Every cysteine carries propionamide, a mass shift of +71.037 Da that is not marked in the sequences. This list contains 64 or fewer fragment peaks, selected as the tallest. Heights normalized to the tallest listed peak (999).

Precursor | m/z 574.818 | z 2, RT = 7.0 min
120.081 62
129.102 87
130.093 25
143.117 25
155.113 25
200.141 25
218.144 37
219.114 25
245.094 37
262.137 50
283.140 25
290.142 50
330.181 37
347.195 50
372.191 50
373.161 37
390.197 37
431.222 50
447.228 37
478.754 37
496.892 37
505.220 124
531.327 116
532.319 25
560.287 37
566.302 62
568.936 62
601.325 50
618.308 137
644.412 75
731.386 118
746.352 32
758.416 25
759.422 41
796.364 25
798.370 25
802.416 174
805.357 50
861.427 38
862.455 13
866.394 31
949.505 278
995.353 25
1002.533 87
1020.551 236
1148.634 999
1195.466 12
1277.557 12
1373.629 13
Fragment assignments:
m/z 262.137: y2 +DK
m/z 390.197: y3 +Q
m/z 505.220: y4 +D
m/z 618.308: y5 +I
m/z 731.386: y6 +I
m/z 802.416: y7 +A
m/z 949.505: y8 +F
m/z 1020.551: y9 +A
m/z 200.141: b2 +KA
m/z 531.327: b5 +FAI
m/z 644.412: b6 +I
m/z 1002.533: b9 +DQD
m/z 129.102: y1-H2O
m/z 372.191: y3-H2O
m/z 330.181: b3-NH3
m/z 566.302: precursor-NH3++
m/z 1148.634: precursor
m/z 219.114: int AF
m/z 120.081: imm. F
Best match: KAFAIIDQDK
Posterior probability: 0.99
Modifications: none | Monoisotopic mass: 1147.6237 Da | Backbone bonds with an ion: 9 of 9 | Protein's organism: Dicentrarchus labrax

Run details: organism=Dicentrarchus labrax. Recorded for this sample: run type: pooled QC. The digestion used trypsin. For these measurements the instrument was TripleTOF 5600.